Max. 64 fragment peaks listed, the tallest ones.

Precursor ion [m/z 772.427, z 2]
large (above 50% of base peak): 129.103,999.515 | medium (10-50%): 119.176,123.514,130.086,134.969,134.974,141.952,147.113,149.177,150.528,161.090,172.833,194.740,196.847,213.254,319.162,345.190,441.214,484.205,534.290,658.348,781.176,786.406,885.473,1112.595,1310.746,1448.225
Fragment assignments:
* 129.103 = y1-H2O
* 130.086 = y1-NH3
* 147.113 = y1
* 319.162 = y3
* 658.348 = b6
* 786.406 = b7
* 885.473 = b8
* 999.515 = b9
* 1112.595 = b10
What it could be:
* LRSETAQVNLLGDK [very high, 99%]
Monoisotopic mass: 1542.8366 Da; Share of listed intensity explained: 44%; Backbone bonds with an ion: 7 of 13; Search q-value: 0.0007; Source protein: Peptide-N(4)-(N-acetyl-beta-glucosaminyl)asparagine amidase (Ngly1, Q9JI78); Residues: 582-595; Protein's organism: Mus musculus; Precursor neutral mass: 1542.839 Da

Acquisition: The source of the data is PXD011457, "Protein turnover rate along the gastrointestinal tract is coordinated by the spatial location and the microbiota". The sample originates from Mus musculus. enzyme=trypsin. Ions fragmented via HCD.